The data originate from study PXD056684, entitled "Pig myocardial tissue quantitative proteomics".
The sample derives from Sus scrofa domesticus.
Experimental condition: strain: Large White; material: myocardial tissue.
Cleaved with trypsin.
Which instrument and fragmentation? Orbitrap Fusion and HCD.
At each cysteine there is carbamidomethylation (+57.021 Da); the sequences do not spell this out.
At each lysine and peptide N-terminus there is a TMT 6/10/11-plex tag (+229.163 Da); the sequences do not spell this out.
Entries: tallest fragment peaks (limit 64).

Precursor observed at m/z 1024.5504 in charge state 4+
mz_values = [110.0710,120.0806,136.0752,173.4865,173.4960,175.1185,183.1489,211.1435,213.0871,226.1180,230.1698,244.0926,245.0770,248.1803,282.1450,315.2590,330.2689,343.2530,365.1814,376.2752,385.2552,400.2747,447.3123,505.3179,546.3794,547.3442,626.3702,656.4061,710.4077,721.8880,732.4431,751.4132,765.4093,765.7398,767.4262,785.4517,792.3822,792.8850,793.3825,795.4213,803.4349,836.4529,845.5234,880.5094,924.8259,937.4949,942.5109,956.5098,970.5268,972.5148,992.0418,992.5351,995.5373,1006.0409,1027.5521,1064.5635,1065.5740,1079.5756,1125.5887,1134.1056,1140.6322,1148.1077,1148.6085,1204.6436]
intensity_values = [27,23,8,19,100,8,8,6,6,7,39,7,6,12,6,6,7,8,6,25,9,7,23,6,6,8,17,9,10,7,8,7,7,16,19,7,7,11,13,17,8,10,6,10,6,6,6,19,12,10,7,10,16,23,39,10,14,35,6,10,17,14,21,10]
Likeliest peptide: LGFYGLDESDLDKVFHLPTTTFIGGQESALPLR
Assignment confidence: secure, 99%
Elemental formula: C183[13C]8H294N42[15N]2O55
Calculated mass: 4094.1770 Da
Matched intensity: 51%
Neutral mass: 4094.172 Da
Fragment assignments: 230.1698: intact tag, 1027.5521: y10, 1079.5756: b15²⁺, 110.0710: imm(H), 1006.0409: b14²⁺, 120.0806: imm(F), 1148.6085: b16²⁺ iso1, 767.4262: b5, 956.5098: b13²⁺, 1140.6322: y11, 995.5373: b7, 765.7398: b16³⁺, 1148.1077: b16²⁺, 970.5268: y9, 1204.6436: b17²⁺, 880.5094: b6, 710.4077: b4, 656.4061: y6, 385.2552: y3, 175.1185: y1, 803.4349: b17³⁺, 136.0752: imm(Y), 183.1489: int LP-CO, 343.2530: b1, 547.3442: b3, 785.4517: y7, 400.2747: b2, 315.2590: a1, 245.0770: int DE, 211.1435: int LP